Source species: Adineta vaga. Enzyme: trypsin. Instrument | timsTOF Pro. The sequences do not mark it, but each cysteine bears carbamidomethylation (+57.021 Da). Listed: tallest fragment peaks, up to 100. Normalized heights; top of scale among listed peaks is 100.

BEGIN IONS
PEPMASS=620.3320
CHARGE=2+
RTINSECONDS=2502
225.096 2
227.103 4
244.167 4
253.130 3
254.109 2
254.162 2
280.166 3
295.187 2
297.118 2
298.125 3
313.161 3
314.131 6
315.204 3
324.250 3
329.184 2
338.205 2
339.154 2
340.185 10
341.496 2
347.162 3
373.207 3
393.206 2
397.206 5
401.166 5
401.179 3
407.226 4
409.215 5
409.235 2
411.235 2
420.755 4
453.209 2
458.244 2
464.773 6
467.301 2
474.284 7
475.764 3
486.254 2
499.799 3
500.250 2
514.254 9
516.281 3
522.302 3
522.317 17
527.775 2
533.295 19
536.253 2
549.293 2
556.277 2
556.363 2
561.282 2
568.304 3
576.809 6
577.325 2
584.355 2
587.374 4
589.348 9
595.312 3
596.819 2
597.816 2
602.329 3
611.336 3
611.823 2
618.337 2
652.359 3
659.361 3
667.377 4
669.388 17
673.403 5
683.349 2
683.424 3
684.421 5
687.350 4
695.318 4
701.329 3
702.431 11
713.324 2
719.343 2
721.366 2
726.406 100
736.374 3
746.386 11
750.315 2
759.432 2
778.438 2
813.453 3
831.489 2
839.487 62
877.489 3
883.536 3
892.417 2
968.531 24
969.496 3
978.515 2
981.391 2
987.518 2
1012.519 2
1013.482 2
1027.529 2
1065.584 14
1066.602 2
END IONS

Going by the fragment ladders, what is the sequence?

The 2+ precursor at m/z 620.3320 corresponds to a neutral mass of 1238.649 Da.

Here is the y series, read from the C-terminus and starting from water plus a proton (19.018):
y2 253.130: +234.112 = a gap consistent with A + Y, or F + S, or H + P
y3 409.235: +156.105 = R
y4 522.317: +113.082 = L/I
y5 669.388: +147.071 = F
y6 726.406: +57.018 = G
y7 839.487: +113.081 = L/I
y8 968.531: +129.044 = E
y9 1065.584: +97.053 = P
Step from the final y ion to the whole peptide (MH+): 174.07 = tentatively S + S

b series | from N-terminus | start H+ (1.007):
b ion 401.166: +400.159 = a gap that this step does not resolve
b ion 514.254: +113.088 = L/I
b ion 987.518: +473.264 = a gap that this step does not resolve
What remains between the final b ion and the whole peptide (MH+, less water)? 234.13 = a gap consistent with H + P

Together the steps give [174.07 Da]PELGFLR[234.112 Da], with each open stretch written as its mass. I and L are not distinguished.

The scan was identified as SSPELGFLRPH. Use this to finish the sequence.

174.07 Da is SS, whose residues add up to 174.064.
234.112 Da is PH, whose residues add up to 234.112.
Calculated mass 1238.641 Da; observed 1238.649 Da.

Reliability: 99%
Fragment ions: 726.406 [y6] | 839.487 [y7] | 968.531 [y8] | 533.295 [y9(2+)] | 522.317 [y4] | 669.388 [y5] | 1065.584 [y9] | 340.185 [int. PEL] | 514.254 [b5] | 474.284 [int. GFLR] | 576.809 [y10(2+)] | 401.166 [b4] | 397.206 [int. PELG] | 227.103 [int. PE] | 253.130 [y2] | 475.764 [y8-H2O(2+)] | 568.304 [y10-NH3(2+)] | 652.359 [y5-NH3] | 987.518 [b9] | 486.254 [a5] | 254.162 [int. RP] | 611.823 [prec-NH3(2+)] | 409.235 [y3]